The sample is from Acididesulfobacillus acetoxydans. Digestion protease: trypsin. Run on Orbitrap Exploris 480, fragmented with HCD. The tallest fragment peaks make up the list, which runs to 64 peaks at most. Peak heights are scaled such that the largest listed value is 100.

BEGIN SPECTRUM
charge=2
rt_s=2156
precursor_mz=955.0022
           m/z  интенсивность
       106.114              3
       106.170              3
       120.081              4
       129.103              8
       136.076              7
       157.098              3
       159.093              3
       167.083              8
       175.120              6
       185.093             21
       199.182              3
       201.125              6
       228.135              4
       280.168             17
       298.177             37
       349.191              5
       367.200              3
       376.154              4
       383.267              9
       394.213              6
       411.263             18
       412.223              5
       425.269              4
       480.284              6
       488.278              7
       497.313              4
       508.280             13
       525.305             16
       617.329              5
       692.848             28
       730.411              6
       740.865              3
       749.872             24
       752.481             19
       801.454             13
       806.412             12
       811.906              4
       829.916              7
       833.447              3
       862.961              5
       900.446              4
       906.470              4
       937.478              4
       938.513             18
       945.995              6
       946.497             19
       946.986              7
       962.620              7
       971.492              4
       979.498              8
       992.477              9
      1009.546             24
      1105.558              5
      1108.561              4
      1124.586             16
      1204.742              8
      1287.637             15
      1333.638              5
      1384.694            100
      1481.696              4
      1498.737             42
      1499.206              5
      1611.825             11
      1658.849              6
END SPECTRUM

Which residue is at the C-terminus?
Arginine, R.

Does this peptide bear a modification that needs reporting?
No reportable modification.

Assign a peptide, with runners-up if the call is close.
PSIINPYDAHALEEAIR
Estimated probability: 0.99
Competing matches: -

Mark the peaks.
136.076: Y immonium
157.098: a2
167.083: b2-H2O
175.120: y1
185.093: b2
201.125: SI internal
228.135: IN internal
280.168: b3-H2O
298.177: b3
376.154: PYD internal
383.267: a4
411.263: b4
488.278: y4
497.313: a5
508.280: b5-NH3
525.305: b5
617.329: y5
692.848: y12^2
730.411: y6
740.865: y13-H2O^2
749.872: y13^2
801.454: y7
806.412: y14^2
862.961: y15^2
900.446: b8
906.470: y16^2
938.513: y8
945.995: p-H2O^2
946.497: p-NH3^2
971.492: b9
1009.546: y9
1108.561: b10
1124.586: y10
1287.637: y11
1384.694: y12
1481.696: y13-NH3
1498.737: y13
1611.825: y14

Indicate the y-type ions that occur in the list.
y1, y4, y5, y6, y7, y8, y9, y10, y11, y12, y13, y14, y15 and y16.

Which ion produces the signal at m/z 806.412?
You are looking at y14^2 at m/z 806.412, which corresponds to the last 14 residues (INPYDAHALEEAIR), charge 2+.

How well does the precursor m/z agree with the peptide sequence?
By calculation the m/z is 954.9943, which means an error of +8.2 ppm.

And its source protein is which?
Electron transfer flavoprotein small subunit (DEACI_2541, A0A8S0WZA0), residues 31 to 47.